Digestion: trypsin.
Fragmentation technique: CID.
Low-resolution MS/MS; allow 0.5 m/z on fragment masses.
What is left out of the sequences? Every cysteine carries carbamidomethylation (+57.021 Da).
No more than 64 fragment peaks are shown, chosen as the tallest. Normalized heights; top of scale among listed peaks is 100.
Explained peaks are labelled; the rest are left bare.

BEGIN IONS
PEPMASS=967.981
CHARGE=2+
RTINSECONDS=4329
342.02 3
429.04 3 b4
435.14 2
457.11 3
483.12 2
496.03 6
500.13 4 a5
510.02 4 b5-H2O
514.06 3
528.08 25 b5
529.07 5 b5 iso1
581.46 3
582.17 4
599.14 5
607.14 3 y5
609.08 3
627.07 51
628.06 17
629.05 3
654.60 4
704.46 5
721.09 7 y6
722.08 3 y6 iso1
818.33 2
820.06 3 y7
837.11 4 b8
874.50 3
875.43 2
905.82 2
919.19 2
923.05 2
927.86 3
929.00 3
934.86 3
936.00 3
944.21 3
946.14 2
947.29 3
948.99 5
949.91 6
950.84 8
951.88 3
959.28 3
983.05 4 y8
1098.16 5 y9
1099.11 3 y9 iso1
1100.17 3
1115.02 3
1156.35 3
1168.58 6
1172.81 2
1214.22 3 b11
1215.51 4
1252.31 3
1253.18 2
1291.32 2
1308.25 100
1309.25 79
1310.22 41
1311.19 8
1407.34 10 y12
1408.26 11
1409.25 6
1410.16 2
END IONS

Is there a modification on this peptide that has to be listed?
None.

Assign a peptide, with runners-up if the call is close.
ADIEVIPVDYVNTAMER
Assignment confidence: 99%

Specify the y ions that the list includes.
y5, y6, y7, y8, y9 and y12.

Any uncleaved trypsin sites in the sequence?
None were missed.

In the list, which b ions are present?
b4, b5, b8 and b11.